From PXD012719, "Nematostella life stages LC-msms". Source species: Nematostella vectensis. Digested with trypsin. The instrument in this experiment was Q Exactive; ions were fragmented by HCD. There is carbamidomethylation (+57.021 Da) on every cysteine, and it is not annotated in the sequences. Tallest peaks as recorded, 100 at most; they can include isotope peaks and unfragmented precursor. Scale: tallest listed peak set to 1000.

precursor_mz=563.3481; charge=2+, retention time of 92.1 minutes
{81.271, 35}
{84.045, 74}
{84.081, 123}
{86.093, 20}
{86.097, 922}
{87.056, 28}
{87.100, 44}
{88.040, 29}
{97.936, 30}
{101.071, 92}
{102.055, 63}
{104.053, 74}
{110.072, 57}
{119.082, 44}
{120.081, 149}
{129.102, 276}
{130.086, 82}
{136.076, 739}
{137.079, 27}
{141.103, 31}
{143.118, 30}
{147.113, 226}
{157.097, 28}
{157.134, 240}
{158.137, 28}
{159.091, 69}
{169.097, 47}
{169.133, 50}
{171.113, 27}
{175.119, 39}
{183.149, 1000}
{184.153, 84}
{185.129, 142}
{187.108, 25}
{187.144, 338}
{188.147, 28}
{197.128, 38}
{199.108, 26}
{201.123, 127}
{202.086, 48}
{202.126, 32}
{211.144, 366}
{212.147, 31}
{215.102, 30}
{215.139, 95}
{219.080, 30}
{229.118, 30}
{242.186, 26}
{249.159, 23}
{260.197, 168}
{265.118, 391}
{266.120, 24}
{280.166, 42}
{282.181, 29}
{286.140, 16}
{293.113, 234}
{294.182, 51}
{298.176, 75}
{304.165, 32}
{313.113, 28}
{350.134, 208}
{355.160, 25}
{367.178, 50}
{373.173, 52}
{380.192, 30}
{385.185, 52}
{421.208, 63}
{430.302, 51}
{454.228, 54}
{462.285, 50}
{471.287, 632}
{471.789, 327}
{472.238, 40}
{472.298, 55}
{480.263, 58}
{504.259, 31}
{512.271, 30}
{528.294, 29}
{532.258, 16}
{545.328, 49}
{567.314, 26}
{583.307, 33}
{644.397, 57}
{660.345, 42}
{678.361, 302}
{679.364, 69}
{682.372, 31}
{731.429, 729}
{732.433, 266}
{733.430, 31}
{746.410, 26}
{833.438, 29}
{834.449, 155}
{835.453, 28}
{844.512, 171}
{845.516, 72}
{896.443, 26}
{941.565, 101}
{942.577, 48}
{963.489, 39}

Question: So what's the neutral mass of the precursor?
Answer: Take the m/z, subtract 1.00728, multiply what remains by 2, and you get 1124.682 Da.

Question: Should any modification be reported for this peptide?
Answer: None.

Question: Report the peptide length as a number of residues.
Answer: The peptide is 11 residues long.

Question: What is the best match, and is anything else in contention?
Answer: LAPISVDAVLK (prob. 0.99)

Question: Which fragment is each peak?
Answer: 147.113 (y1); 260.197 (y2); 430.302 (y4); 545.328 (y5); 644.397 (y6); 731.429 (y7); 844.512 (y8); 941.565 (y9); 471.287 (y9^2); 185.129 (b2); 282.181 (b3); 129.102 (y1-18); 130.086 (y1-17); 242.186 (y2-18); 462.285 (y9-18^2); 157.134 (a2); 280.166 (internal PIS-18); 286.140 (internal VDA); 298.176 (internal PIS); 373.173 (internal SVDA); 512.271 (internal PISVD); 583.307 (internal PISVDA); 84.081 (imm. K-17); 86.097 (imm. L/I); 88.040 (imm. D); 87.100 (imm. L/I M+1); 158.137 (a2 M+1); 471.789 (y9^2 M+1); 732.433 (y7 M+1); 733.430 (y7 M+2); 845.516 (y8 M+1)

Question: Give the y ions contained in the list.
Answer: y1, y2, y4, y5, y6, y7, y8 and y9.

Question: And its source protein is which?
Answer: T-complex protein 1 subunit delta (NEMVEDRAFT_v1g176357, A7T288), residues 129 to 139.

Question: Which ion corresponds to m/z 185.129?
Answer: m/z 185.129 is due to b2, that is, the first 2 residues (LA), charge 1+.

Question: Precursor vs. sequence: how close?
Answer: By calculation the m/z is 563.3475, which means an error of +1.0 ppm.